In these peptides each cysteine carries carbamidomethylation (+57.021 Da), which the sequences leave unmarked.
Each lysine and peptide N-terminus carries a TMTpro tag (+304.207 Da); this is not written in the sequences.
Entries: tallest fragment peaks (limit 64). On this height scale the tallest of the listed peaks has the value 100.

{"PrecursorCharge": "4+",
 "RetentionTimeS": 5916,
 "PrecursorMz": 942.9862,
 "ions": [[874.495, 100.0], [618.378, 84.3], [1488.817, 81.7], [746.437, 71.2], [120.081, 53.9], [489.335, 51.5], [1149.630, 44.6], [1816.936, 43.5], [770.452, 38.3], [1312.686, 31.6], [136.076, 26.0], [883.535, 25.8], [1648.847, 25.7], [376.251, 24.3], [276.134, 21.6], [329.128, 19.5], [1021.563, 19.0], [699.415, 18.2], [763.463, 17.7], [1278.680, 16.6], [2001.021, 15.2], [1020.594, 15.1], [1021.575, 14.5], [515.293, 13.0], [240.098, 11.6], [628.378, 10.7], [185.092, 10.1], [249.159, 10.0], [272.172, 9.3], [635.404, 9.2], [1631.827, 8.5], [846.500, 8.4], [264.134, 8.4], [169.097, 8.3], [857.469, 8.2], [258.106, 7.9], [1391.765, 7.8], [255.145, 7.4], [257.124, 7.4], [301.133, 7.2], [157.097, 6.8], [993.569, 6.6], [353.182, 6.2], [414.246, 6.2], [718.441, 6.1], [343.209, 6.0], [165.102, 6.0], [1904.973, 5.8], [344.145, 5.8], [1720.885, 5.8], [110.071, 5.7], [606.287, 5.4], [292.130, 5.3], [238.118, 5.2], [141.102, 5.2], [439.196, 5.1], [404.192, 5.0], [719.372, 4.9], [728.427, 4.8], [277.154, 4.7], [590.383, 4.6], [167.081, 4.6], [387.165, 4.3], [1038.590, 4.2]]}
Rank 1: ALEQQFQYILDDPSPACPLEEHLAALTAAPR, probability 99%
Chemical formula: C162[13C]7H263N41[15N]2O52S; Calculated monoisotopic mass: 3767.9154 Da; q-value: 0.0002; Protein: Palmitoyl thioesterase CPT1C (Cpt1c, F1LN46); Residues: 356-386; Order not shown by the fragments: I9-D12, P13-S14, P15-A16, P30-R31
Ion assignments: 272.172 [y2], 343.209 [y3], 414.246 [y4], 515.293 [y5], 628.378 [y6], 699.415 [y7], 770.452 [y8], 883.535 [y9], 1020.594 [y10], 1278.680 [y12], 1391.765 [y13], 1488.817 [y14], 1648.847 [y15], 1816.936 [y17], 2001.021 [y19], 376.251 [b1], 489.335 [b2], 618.378 [b3], 746.437 [b4], 874.495 [b5], 1021.563 [b6], 1149.630 [b7], 1312.686 [b8], 255.145 [y2-NH3], 1631.827 [y15-NH3], 728.427 [b4-H2O], 857.469 [b5-NH3], 590.383 [a3], 718.441 [a4], 846.500 [a5], 993.569 [a6], 141.102 [int PA-CO], 157.097 [int PS-CO], 167.081 [int PS-H2O], 169.097 [int PA], 185.092 [int PS], 240.098 [int EQ-H2O], 249.159 [int YI-CO], 257.124 [int QQ], 258.106 [int EQ], 264.134 [int QY-CO], 276.134 [int QF], 277.154 [int YI], 292.130 [int QY], 329.128 [int PAC], 344.145 [int LDD], 353.182 [int PSPA], 404.192 [int QQF], 439.196 [int FQY], 606.287 [int PLEEH], 719.372 [int PLEEHL], 110.071 [H immonium], 120.081 [F immonium], 136.076 [Y immonium]

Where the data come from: The biological source of the sample is Rattus norvegicus. Protein cleavage by trypsin. Instrument | Q Exactive HF.